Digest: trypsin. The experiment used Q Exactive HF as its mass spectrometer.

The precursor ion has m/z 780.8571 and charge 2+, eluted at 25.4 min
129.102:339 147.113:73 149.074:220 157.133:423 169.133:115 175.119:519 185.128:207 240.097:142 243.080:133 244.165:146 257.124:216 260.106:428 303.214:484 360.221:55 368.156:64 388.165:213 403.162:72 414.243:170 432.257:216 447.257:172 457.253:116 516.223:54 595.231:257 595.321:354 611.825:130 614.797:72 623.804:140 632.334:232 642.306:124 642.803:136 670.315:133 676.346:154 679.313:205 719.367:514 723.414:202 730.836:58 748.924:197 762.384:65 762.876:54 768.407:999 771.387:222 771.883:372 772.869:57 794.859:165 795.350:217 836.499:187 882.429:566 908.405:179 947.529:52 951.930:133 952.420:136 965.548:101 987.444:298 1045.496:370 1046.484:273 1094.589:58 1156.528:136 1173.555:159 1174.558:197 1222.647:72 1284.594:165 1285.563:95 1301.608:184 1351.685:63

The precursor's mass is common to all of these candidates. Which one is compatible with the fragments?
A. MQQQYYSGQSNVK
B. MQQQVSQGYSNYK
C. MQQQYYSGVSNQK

A
The b and y ions that match come to 12 for A, 7 for B and 10 for C.

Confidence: 0.99
Peaks accounted for: y1-H2O (129.102), y1 (147.113), b2-NH3 (243.080), b2 (260.106), y3 (360.221), b3 (388.165), y4 (447.257), b4 (516.223), y6 (632.334), y11-H2O++ (642.306), y11-H2O++ iso1 (642.803), y7 (719.367), y8 (882.429), y9 (1045.496), y10-NH3 (1156.528), y10 (1173.555), y10 iso1 (1174.558), y11-NH3 (1284.594), y11 (1301.608)